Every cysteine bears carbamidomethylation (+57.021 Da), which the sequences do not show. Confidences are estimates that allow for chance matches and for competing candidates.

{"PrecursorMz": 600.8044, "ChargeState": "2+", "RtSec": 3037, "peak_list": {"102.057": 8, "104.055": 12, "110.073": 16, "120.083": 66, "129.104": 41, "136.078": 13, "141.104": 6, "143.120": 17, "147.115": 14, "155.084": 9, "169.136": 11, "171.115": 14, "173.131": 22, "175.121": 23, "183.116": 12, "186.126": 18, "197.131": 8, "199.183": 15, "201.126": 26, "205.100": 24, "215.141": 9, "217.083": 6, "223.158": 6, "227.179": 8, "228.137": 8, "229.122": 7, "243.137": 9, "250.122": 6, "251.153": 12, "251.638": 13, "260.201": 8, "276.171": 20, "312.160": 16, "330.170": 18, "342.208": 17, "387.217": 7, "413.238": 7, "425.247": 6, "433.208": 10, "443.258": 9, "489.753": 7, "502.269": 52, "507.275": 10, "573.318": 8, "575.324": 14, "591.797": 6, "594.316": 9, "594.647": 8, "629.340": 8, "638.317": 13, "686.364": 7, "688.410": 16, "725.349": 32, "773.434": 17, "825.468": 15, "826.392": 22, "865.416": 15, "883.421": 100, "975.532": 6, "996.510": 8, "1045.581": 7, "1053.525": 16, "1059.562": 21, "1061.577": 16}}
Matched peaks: 883.421 -> y8, 120.083 -> immonium F, 725.349 -> y6, 205.100 -> b2, 175.121 -> y1, 826.392 -> y7, 1053.525 -> y10, 865.416 -> y8-H2O, 638.317 -> y5, 104.055 -> immonium M, 507.275 -> y4, 433.208 -> y8-H2O++, 228.137 -> int GIG, 996.510 -> y9, 489.753 -> y9-H2O++, 591.797 -> precursor-H2O++
Proposed peptide: FGIGTSMNFAR (secure)
Mods: none
Formula: C53H81N15O15S
Theoretical neutral mass: 1199.5757 Da
Matched intensity: 37%
Cleavages seen: 8 of 10
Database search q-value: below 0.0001

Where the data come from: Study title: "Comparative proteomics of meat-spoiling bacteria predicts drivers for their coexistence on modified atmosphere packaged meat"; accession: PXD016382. Conditions of this sample: material: bacterial cells; medium: meat simulation medium; time: exponential growth phase. Proteolytic enzyme: trypsin. The fragmentation method was HCD, and the measurements were made on Q Exactive HF-X.